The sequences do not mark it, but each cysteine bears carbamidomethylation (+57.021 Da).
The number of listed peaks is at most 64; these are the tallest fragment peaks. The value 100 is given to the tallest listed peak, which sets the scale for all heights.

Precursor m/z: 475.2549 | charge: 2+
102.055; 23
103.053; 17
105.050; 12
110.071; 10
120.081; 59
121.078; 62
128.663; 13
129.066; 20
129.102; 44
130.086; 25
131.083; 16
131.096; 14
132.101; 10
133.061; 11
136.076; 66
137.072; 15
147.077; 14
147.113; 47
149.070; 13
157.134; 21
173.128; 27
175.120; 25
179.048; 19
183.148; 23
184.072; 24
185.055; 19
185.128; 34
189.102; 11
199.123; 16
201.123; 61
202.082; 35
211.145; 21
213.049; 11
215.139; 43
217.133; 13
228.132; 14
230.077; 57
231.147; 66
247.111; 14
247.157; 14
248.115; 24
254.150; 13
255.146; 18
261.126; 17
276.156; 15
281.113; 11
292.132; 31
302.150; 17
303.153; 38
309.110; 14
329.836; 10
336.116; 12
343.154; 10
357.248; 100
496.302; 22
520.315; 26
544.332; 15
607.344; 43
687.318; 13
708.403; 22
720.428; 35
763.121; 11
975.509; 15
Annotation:
147.113,y1 +K
357.248,y3 +PI
520.315,y4 +Y
607.344,y5 +S
720.428,y6 +I
230.077,b2 +ND
129.102,y1-H2O
130.086,y1-NH3
213.049,b2-NH3
202.082,a2
136.076,imm Y
ID: NDISYPIK
Estimated confidence: confident
Elemental formula: C43H68N10O14; Mass error: +3.8 ppm; Bond coverage: 5 of 7; Precursor neutral mass: 948.495 Da

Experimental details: Species: Physcomitrium patens. Sample details: material: protonema; treatment: high light; time: 1 h; mixed genotypes: wild type background (plastid roGFP2 sensor line) and gr1 knockout. The proteins underwent trypsin digestion. Instrument: Q Exactive, HCD.